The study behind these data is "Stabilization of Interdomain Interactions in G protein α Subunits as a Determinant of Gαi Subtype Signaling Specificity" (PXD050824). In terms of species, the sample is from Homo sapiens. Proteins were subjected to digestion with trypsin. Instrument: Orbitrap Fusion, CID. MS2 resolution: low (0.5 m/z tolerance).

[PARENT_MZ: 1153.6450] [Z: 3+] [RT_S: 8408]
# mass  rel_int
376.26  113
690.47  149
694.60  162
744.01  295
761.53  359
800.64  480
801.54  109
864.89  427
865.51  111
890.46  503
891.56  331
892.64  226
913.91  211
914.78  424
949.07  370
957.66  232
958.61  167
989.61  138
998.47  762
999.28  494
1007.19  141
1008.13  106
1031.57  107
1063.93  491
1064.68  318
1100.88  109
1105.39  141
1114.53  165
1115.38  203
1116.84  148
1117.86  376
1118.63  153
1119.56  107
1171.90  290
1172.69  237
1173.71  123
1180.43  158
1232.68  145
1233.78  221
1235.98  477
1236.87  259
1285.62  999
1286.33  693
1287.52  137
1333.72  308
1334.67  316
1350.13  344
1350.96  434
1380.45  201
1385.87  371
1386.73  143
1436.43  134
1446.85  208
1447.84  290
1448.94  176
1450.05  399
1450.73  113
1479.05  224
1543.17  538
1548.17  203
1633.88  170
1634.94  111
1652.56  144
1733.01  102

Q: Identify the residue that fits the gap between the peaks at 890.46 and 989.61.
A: Difference 99.15, in line with valine (V) (residue mass 99.07).

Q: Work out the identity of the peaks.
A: 376.26 y1 | 690.47 y4 | 694.60 b8^2+ | 744.01 b9^2+ | 761.53 y5 | 800.64 b10^2+ | 864.89 b11^2+ | 890.46 y6 | 891.56 y6 isotope | 913.91 b12^2+ | 957.66 b13^2+ | 989.61 y7 | 1007.19 b14^2+ | 1063.93 b15^2+ | 1105.39 b16-H2O^2+ | 1114.53 b16^2+ | 1117.86 y8 | 1171.90 b17^2+ | 1232.68 y9 | 1235.98 b18^2+ | 1285.62 b19^2+ | 1333.72 y10 | 1334.67 y10 isotope | 1350.13 b20^2+ | 1446.85 y11

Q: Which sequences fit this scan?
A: (tmt)-LENDK(tmt)ESLVLQVSVLTDQVEAQGEK(tmt), 99%

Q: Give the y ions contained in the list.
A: y1, y4, y5, y6, y7, y8, y9, y10 and y11.

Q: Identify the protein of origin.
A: Liprin-beta-1 (PPFIBP1, Q86W92), residues 109 to 133.